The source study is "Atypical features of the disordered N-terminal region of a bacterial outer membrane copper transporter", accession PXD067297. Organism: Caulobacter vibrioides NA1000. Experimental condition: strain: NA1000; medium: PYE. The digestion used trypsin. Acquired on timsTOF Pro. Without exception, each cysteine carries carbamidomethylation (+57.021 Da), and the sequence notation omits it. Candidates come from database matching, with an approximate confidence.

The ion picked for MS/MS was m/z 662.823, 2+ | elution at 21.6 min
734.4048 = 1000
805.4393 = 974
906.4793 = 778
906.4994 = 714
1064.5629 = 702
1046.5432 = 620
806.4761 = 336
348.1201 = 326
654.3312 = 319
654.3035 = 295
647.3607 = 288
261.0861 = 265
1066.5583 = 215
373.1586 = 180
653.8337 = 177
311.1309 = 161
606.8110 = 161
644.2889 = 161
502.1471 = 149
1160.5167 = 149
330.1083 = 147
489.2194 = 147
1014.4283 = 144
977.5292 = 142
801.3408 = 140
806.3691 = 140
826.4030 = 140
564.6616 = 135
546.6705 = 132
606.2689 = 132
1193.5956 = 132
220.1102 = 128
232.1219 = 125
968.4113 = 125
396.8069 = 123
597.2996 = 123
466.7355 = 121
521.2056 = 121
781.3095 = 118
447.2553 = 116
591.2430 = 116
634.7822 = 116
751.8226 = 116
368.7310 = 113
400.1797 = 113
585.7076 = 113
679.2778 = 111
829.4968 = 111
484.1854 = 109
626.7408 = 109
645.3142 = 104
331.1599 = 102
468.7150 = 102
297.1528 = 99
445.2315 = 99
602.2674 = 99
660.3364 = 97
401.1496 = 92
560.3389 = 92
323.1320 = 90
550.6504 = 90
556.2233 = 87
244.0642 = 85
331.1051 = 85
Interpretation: MQ(+0.98)SATASSLNSVK - 99%
Monoisotopic mass: 1323.6340 Da | Matched intensity: 51%
Assignments: 244.0642 [b2-NH3] | 261.0861 [b2] | 330.1083 [b3-H2O] | 331.1599 [internal SATA] | 348.1201 [b3] | 401.1496 [b4-H2O] | 445.2315 [y9-NH3²⁺] | 447.2553 [y4] | 560.3389 [y5] | 591.2430 [b6] | 597.2996 [y12²⁺] | 647.3607 [y6] | 654.3035 [p-NH3²⁺] | 734.4048 [y7] | 805.4393 [y8] | 906.4793 [y9] | 977.5292 [y10] | 1046.5432 [y11-H2O] | 1064.5629 [y11] | 1160.5167 [b12-H2O] | 1193.5956 [y12]